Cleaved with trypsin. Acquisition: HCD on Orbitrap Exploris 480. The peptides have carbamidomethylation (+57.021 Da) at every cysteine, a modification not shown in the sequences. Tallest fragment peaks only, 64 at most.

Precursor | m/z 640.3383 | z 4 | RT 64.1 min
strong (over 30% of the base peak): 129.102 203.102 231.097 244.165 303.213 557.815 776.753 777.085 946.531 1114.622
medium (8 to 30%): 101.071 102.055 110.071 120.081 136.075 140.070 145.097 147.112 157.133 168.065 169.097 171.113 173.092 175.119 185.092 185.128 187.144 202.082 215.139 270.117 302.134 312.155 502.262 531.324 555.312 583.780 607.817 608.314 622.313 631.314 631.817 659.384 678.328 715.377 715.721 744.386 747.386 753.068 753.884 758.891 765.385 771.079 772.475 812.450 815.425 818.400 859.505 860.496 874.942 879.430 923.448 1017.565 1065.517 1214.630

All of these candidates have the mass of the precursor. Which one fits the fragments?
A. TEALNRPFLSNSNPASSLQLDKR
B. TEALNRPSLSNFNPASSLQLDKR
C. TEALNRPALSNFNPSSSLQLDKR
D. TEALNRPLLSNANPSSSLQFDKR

Best fit: A
For the b and y ions, the match counts are 17 for A, 15 for B, 12 for C and 7 for D.

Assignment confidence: 0.99
Peaks accounted for: 101.07 imm Q | 102.06 imm E | 120.08 imm F | 157.13 internal AL-CO | 169.10 internal PA | 175.12 y1 | 185.13 internal AL | 202.08 internal SN | 203.10 a2 | 231.10 b2 | 302.13 b3 | 303.21 y2 | 531.32 y4 | 557.82 y10++ | 659.38 y5 | 715.38 y13++ | 753.07 y20+++ | 758.89 y14++ | 765.39 b7-NH3 | 772.48 y6 | 776.75 y21+++ | 777.09 y21+++ 13C | 815.43 y15++ | 859.51 y7 | 946.53 y8 | 1017.57 y9 | 1114.62 y10